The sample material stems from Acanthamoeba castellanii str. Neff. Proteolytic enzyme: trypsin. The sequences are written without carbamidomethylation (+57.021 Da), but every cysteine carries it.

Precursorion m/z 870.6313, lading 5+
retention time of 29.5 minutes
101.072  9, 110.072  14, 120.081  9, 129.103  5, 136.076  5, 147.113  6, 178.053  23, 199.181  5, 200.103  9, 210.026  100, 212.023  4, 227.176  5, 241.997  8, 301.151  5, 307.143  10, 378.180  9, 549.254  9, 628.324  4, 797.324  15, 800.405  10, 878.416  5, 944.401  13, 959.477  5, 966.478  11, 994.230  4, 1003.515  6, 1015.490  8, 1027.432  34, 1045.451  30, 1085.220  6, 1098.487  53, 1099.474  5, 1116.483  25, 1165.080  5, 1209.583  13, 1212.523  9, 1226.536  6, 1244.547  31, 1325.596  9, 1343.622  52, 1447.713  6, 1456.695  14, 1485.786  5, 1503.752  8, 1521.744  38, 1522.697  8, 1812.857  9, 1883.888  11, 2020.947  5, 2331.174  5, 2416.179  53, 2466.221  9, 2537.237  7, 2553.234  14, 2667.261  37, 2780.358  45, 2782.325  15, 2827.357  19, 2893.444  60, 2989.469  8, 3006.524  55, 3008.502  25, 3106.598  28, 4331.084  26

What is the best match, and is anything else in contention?
PPQETEDFTAQVIILNHPGQIHAGYAPVLDCHTAHIACK
ID confidence: near certain

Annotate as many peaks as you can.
{"immonium Q": 101.072, "immonium H": 110.072, "immonium F": 120.081, "y1-H2O": 129.103, "immonium Y": 136.076, "y1": 147.113, "internal II-CO": 199.181, "internal AQ": 200.103, "internal II": 227.176, "internal TAQ": 301.151, "y2": 307.143, "y3": 378.180, "y9^2+": 549.254, "y5": 628.324, "b7": 797.324, "y7": 800.405, "y15^2+": 878.416, "b8": 944.401, "b9-H2O": 1027.432, "b9": 1045.451, "b10-H2O": 1098.487, "b10-NH3": 1099.474, "b10": 1116.483, "b21^2+": 1165.080, "y10": 1212.523, "b11-H2O": 1226.536, "b11": 1244.547, "y11": 1325.596, "b12": 1343.622, "b13": 1456.695, "y27^2+": 1503.752, "y13": 1521.744, "y16": 1812.857, "y17": 1883.888, "y18": 2020.947, "y22": 2416.179, "b22": 2466.221, "b23": 2537.237, "y23": 2553.234, "y24": 2667.261, "y25": 2780.358, "y26": 2893.444, "y27-NH3": 2989.469, "y27": 3006.524}

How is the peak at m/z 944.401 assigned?
m/z: 944.401 | Ion: b8 | Description: the first 8 residues (PPQETEDF), charge 1+

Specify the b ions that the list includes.
b7, b8, b9, b10, b11, b12, b13, b21, b22 and b23.

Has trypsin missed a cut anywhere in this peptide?
None present.